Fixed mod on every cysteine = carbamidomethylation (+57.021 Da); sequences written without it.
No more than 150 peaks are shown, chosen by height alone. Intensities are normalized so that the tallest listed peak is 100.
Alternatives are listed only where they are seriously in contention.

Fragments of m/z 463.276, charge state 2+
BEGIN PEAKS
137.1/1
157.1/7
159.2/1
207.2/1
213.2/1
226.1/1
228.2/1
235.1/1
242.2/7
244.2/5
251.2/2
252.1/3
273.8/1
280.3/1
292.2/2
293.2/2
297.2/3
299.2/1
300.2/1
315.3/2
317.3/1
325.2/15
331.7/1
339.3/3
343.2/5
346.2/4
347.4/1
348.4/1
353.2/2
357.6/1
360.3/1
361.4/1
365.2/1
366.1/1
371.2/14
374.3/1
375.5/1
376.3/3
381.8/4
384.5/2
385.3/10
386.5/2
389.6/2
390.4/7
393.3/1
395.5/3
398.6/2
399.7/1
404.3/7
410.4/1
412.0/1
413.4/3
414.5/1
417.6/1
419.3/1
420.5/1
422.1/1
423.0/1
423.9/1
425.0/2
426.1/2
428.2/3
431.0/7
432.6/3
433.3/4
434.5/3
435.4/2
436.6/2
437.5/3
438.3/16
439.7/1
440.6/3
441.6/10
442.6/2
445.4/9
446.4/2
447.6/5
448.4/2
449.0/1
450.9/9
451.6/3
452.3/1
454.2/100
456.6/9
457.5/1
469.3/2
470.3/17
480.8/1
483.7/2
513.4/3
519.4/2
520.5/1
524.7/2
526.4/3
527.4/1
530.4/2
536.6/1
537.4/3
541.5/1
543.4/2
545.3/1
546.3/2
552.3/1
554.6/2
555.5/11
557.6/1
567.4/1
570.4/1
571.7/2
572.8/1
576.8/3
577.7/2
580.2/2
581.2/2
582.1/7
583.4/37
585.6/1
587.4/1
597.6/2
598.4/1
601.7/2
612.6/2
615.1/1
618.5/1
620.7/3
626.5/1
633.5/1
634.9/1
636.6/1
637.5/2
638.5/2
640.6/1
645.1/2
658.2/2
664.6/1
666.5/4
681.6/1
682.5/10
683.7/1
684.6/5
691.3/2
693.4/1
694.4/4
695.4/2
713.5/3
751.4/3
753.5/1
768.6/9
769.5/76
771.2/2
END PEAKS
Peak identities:
242.2 → y2 +SK(+8)
371.2 → y3 +E
470.3 → y4 +V
583.4 → y5 +L
682.5 → y6 +V
769.5 → y7 +S
385.3 → y7++
157.1 → b2 +GV
244.2 → b3 +S
343.2 → b4 +V
555.5 → b6 +LV
684.6 → b7 +E
353.2 → y3-H2O
325.2 → b4-H2O
438.3 → b5-H2O
537.4 → b6-H2O
666.5 → b7-H2O
315.3 → a4
454.2 → parent-H2O++
683.7 → y6 13C
Suggested sequence: GVSVLVESK(+8)
Probability correct: 0.99
Calculated mass: 924.5371 Da
Source protein: Pur operon repressor (purR, A0A0H3KB19)
Position in protein: 228-236
Protein's organism: Staphylococcus aureus
Observed mass: 924.537 Da
Order not shown by the fragments: G1-V2, S8-K9

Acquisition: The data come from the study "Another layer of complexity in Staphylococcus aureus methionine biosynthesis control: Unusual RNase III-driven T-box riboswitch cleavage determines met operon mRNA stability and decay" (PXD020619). In terms of species, the sample is from Staphylococcus aureus subsp. aureus str. Newman. Protease: trypsin. The peptide ions were fragmented by CID. Fragments were measured at unit resolution, so match them within 0.5 m/z.